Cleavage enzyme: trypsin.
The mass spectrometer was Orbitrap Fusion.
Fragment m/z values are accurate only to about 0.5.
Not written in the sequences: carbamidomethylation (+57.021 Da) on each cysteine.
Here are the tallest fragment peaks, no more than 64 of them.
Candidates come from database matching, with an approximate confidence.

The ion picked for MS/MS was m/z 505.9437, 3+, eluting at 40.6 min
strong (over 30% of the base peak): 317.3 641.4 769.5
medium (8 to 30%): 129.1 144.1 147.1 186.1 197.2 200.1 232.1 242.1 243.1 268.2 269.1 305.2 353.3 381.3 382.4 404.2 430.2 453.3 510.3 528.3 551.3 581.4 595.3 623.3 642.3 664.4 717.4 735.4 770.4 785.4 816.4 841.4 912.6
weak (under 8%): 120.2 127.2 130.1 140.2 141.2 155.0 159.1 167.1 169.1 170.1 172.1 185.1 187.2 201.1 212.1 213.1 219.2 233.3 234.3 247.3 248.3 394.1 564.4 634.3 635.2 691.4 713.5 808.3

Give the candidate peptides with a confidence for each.
ETVAHGGTVLFVGTK, 99%

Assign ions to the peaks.
129.1 y1-H2O+, 147.1 y1+, 305.2 y3+, 551.3 y5+, 404.2 y4+, 664.4 y6+, 595.3 b6+, 248.3 y2+, 120.2 imm. F